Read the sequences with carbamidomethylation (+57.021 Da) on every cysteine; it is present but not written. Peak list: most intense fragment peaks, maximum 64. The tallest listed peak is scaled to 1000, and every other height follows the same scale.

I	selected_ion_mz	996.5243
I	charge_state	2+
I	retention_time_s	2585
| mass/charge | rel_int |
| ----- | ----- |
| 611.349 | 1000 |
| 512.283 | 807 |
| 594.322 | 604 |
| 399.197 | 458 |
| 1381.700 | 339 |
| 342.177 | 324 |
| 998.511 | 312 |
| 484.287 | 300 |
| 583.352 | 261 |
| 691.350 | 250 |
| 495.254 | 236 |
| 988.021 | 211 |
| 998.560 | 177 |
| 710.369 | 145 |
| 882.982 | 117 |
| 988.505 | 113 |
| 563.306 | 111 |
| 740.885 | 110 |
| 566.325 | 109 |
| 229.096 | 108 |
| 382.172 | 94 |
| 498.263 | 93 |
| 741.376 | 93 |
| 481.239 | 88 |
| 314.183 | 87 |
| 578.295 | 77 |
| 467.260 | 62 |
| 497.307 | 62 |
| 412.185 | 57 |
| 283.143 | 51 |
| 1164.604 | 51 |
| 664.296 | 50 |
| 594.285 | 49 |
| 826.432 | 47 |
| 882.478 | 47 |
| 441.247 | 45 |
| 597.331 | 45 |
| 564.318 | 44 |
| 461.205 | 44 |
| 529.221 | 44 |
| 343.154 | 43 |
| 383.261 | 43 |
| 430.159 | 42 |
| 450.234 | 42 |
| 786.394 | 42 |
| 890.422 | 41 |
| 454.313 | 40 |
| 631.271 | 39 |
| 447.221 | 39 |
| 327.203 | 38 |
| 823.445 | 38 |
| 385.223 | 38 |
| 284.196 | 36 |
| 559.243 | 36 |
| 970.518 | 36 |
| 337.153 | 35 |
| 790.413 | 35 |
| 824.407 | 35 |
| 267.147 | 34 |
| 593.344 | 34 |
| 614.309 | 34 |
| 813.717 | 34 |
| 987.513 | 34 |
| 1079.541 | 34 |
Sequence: NNIGIVPQDAFLFSDTIK
Chance of being right: 0.99
Calculated mass: 1991.0364 Da
Precursor mass error: -1.2 ppm
Explained intensity: 70%
Bonds covered: 9 of 17
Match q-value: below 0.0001
Neutral mass: 1991.034 Da
Order not shown by the fragments: P7-A10, S14-K18
Annotation:
229.096  b2
284.196  internal IGI
314.183  a3
342.177  b3
382.172  b4-NH3
383.261  internal IGIV
399.197  b4
447.221  internal DAFL
484.287  a5
495.254  b5-NH3
512.283  b5
563.306  y5
583.352  a6
593.344  b6-H2O
594.322  b6-NH3
611.349  b6
691.350  y12^2+
710.369  y6
740.885  y13^2+
823.445  y7
882.478  y16^2+
970.518  y8
987.513  prec-H2O^2+
988.021  prec-NH3^2+
1381.700  y12

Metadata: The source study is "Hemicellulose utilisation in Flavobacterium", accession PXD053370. Source organism: Flavobacterium sp. F52. Proteolysis: trypsin. The measurements were made on Orbitrap Fusion.